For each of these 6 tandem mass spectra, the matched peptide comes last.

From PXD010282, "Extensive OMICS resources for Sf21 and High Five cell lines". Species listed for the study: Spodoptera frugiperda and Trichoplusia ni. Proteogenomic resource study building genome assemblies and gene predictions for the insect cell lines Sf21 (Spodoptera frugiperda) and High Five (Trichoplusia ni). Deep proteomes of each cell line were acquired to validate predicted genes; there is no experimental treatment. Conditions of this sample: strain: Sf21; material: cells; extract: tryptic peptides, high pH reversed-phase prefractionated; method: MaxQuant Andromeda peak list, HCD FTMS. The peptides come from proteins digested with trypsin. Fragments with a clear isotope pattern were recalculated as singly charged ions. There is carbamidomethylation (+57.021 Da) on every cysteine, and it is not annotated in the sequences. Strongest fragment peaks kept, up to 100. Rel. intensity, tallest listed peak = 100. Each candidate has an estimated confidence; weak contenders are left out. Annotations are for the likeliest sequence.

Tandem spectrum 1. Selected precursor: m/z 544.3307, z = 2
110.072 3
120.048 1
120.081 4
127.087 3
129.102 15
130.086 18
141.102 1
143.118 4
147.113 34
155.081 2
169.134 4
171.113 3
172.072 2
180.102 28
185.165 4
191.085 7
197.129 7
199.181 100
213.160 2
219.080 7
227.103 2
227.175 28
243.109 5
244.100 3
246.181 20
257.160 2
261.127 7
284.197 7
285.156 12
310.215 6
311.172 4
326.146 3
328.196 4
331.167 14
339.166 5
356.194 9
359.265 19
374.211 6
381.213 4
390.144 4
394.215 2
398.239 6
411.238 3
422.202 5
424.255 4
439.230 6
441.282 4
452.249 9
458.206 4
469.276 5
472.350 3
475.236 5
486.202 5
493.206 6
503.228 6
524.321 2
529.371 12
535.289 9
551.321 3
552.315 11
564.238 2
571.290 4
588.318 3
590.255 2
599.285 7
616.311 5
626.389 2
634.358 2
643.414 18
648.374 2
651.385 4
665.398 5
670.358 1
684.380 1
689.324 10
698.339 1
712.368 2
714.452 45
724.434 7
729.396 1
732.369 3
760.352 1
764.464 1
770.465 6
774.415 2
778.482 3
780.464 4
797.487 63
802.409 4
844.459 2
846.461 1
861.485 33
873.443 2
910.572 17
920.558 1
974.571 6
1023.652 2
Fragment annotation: y1 +K 147.113, y2 +V 246.181, y3 +L 359.265, y4 +L 472.350, y5 +G 529.371, y6 +N 643.414, y7 +A 714.452, y8 +M[+15.9949] 861.485, y9 +L 974.571, b2 +LL 227.175, b3 +M[+15.9949] 374.211, b6 +ANG 616.311, b7 +L 729.396, y1-18 129.102, y1-17 130.086, y6-17 626.389, y8-64 797.487, y8-17 844.459, y9-64 910.572, b3-64 310.215, b6-64 552.315, b6-17 599.285, b7-64 665.398, b7-17 712.368, b8-64 778.482, a2 199.181, a6 588.318, int(GL-28) 143.118, int(GL) 171.113, int(NG) 172.072, int(LV-28) 185.165, int(M[+15.9949]A-28) 191.085, int(LV) 213.160, int(M[+15.9949]A) 219.080, int(ANG) 243.109, int(LM[+15.9949]) 261.127, int(GLL) 284.197, int(NGL) 285.156, int(ANGL) 356.194, int(M[+15.9949]ANG) 390.144, int(NGLL) 398.239
Peptide call: LLM[+15.9949]ANGLLVK (prob. 0.99)
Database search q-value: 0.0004

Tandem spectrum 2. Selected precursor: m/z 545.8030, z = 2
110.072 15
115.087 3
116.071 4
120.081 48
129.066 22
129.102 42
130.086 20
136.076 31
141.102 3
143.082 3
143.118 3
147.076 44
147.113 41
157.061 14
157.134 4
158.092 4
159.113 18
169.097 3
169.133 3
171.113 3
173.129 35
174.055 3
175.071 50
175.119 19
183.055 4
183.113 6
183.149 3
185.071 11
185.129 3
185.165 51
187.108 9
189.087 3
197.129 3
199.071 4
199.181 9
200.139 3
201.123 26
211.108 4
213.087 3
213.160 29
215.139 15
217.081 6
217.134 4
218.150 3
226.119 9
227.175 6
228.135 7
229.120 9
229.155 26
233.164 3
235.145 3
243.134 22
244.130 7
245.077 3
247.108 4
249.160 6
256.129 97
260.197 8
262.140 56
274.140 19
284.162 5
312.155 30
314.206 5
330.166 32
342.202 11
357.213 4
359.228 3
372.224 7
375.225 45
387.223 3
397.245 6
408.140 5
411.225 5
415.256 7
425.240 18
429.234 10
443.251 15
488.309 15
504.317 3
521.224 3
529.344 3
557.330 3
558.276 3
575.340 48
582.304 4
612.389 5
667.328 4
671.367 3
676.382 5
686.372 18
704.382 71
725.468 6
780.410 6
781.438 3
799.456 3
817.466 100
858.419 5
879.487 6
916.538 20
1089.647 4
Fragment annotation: y1 +K 147.113, y2 +D 262.140, y3 +L 375.225, y4 +L 488.309, y5 +S 575.340, y6 +E 704.382, y7 +L 817.466, y8 +V 916.538, b2 +SS 175.071, b3 +V 274.140, b4 +L 387.223, y1-18 129.102, y1-17 130.086, y2-18 244.130, y3-18 357.213, y5-18 557.330, y6-18 686.372, y7-18 799.456, b2-18 157.061, b3-18 256.129, a2 147.076, a4 359.228, int(SV-28) 159.113, int(SV-18) 169.097, int(SL-28) 173.129, int(SL-18) 183.113, int(VL-28) 185.165, int(SV) 187.108, int(ES-28) 189.087, int(ES-18) 199.071, int(LL-28) 199.181, int(SL) 201.123, int(VL) 213.160, int(LE-28) 215.139, int(ES) 217.081, int(LL) 227.175, int(LD) 229.120, int(LE) 243.134, int(LES-18) 312.155, int(SLL) 314.206, int(LES) 330.166, int(VLE) 342.202, int(SVLE) 429.234, int(LESL) 443.251
Peptide call: SSVLESLLDK (prob. 0.99)
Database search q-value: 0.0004

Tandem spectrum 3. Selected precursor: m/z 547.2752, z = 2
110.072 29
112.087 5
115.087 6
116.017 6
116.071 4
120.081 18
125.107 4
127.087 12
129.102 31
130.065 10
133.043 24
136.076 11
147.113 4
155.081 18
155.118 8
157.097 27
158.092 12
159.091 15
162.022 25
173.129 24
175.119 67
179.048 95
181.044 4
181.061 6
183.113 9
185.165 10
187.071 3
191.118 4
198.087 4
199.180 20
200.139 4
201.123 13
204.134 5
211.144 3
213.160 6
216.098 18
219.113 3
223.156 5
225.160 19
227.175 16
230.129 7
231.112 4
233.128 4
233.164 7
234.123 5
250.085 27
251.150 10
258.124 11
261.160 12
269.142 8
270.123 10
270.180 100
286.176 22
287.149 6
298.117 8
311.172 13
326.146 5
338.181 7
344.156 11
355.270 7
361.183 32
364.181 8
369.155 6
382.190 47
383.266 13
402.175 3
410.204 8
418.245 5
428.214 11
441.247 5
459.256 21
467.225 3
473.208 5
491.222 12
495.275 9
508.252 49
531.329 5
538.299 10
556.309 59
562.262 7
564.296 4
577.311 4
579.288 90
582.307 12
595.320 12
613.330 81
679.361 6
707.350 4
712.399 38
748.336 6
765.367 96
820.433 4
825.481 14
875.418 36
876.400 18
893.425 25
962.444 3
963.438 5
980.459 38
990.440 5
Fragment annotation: y1 +R 175.119, y3 +GE 361.183, y4 +F 508.252, y5 +A 579.288, y6 +W 765.367, y7 +Q 893.425, y8 +S 980.459, b2 +LS 201.123, y1-17 158.092, y3-17 344.156, y4-17 491.222, y5-17 562.262, y6-17 748.336, y7-18 875.418, y7-17 876.400, y8-18 962.444, y8-17 963.438, b2-18 183.113, b3-18 311.172, a2 173.129, int(SQW) 402.175, R-17 immonium 112.087, F immonium 120.081, W immonium 159.091
Peptide call: LSQWAFGER (prob. 0.99)
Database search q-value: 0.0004

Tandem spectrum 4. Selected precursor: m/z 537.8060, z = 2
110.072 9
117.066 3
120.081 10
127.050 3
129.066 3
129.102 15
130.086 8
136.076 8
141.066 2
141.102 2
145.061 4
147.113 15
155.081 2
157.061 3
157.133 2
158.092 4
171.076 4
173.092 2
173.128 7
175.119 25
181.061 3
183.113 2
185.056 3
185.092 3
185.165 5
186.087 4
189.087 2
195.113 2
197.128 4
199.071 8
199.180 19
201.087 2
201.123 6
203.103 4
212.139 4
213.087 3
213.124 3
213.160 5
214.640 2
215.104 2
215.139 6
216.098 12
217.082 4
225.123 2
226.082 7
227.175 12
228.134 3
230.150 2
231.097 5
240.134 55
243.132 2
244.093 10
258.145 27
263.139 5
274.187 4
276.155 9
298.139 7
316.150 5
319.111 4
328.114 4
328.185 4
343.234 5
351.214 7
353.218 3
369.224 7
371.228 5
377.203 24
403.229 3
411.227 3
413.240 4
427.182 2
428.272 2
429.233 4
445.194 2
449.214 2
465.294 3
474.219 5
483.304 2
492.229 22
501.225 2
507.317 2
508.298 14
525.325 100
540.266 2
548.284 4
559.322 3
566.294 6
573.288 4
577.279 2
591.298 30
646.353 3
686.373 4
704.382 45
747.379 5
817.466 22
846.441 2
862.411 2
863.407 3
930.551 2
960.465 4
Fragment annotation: y1 +K 147.113, y2 +E 276.155, y3 +T 377.203, y4 +D 492.229, y5 +V 591.298, y6 +L 704.382, y7 +L 817.466, y8 +L 930.551, b2 +GS 145.061, b3 +L 258.145, b4 +L 371.228, y1-18 129.102, y1-17 130.086, y4-18 474.219, y5-18 573.288, y6-18 686.373, b2-18 127.050, b3-18 240.134, b4-18 353.218, a2 117.066, a3 230.150, a4 343.234, int(VDT-18) 298.139, int(VDT) 316.150, int(LVD) 328.185, int(LVDT) 429.233, int(VDTE) 445.194
Peptide call: GSLLLVDTEK (prob. 0.99)
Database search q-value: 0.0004

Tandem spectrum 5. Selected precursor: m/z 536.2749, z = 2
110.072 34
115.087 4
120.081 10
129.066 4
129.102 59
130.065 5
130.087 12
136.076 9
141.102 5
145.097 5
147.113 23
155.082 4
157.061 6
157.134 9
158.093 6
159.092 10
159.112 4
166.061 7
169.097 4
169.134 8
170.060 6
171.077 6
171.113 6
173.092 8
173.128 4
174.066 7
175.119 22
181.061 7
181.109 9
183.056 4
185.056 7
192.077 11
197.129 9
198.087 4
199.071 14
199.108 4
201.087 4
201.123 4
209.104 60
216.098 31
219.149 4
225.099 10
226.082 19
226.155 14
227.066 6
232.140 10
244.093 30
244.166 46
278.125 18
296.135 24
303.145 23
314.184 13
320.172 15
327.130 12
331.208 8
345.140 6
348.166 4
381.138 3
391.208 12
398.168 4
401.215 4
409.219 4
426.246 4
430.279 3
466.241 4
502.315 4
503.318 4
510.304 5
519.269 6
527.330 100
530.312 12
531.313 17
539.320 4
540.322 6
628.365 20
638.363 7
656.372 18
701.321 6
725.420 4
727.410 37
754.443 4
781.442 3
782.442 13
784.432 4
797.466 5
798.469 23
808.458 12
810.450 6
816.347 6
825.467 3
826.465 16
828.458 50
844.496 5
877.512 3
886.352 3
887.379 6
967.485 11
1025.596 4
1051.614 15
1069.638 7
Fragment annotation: y1 +R 175.119, y2 +G 232.140, y3 +V 331.208, y4 +V 430.279, y5 +P 527.330, y6 +E 656.372, y7 +A 727.410, y8 +T 828.458, b2 +NE 244.093, b3 +T 345.140, y1-17 158.093, y3-17 314.184, y5-17 510.304, y6-18 638.363, y8-18 810.450, b2-18 226.082, b2-17 227.066, b3-18 327.130, b4-18 398.168, a2 216.098
Peptide call: NETAEPVVGR (prob. 0.99)
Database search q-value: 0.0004

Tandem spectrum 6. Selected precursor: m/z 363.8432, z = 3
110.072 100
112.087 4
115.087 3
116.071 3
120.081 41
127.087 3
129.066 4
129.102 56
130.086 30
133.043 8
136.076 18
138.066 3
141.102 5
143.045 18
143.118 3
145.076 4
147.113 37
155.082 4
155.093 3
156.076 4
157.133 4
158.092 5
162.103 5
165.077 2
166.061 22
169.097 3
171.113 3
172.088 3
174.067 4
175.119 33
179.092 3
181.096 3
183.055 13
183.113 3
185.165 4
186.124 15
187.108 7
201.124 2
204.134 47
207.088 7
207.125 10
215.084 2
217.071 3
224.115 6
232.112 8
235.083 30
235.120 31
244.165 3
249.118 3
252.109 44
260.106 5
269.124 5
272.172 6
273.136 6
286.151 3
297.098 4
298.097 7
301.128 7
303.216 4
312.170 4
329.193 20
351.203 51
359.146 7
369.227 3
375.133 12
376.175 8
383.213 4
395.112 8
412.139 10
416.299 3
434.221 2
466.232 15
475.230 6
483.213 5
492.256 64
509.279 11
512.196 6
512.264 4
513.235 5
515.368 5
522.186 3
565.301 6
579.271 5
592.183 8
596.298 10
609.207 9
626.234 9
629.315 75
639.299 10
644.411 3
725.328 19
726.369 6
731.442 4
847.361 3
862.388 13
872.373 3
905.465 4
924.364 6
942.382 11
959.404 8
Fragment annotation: y1 +K 147.113, y2 +G 204.134, y3 +F 351.203, y4 +D 466.232, y5 +V 565.301, y6 +C 725.328, y7 +H 862.388, y1-18 129.102, y1-17 130.086, y2-18 186.124, y2-17 187.108, y8-17 959.404, int(CVD) 375.133, int(NHC) 412.139, int(HCVD) 512.196, H immonium 110.072, F immonium 120.081, C(cam) immonium 133.043
Peptide call: INHCVDFGK (prob. 0.99)
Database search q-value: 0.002